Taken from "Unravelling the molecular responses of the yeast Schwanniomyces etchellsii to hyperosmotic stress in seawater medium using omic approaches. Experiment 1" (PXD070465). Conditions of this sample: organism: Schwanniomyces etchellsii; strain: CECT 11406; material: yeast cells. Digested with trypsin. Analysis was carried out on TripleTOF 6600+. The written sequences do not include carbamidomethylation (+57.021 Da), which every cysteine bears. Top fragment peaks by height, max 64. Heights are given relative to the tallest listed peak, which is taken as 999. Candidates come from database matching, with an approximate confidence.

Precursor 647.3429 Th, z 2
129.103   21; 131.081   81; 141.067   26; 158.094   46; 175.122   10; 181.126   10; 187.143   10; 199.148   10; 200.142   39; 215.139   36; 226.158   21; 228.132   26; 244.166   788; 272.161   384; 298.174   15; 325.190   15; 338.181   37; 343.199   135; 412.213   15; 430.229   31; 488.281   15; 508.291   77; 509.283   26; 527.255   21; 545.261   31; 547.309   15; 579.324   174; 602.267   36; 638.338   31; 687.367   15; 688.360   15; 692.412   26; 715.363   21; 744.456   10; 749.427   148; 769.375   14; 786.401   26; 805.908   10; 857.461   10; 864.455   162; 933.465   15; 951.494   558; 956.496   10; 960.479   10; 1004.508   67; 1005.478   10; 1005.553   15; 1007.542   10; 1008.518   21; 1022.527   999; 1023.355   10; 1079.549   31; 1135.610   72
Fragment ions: {"y_1": 175.122, "y_2": 338.181, "y_5": 579.324, "y_7": 749.427, "y_8": 864.455, "b_4": 430.229, "b_5": 545.261, "b_7": 715.363, "b_10": 956.496, "y_1-NH3": 158.094, "b_4-H2O": 412.213, "a_7": 687.367, "precursor-H2O 2+": 638.338}
Sequence: SDKVDLGIGAYR
Est. probability: 85%
Calculated monoisotopic mass: 1292.6725 Da; Explained intensity: 16%; Backbone bonds with an ion: 5 of 11; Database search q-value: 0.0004; Stretches of unproven order: S1-V4, L6-G7, I8-A10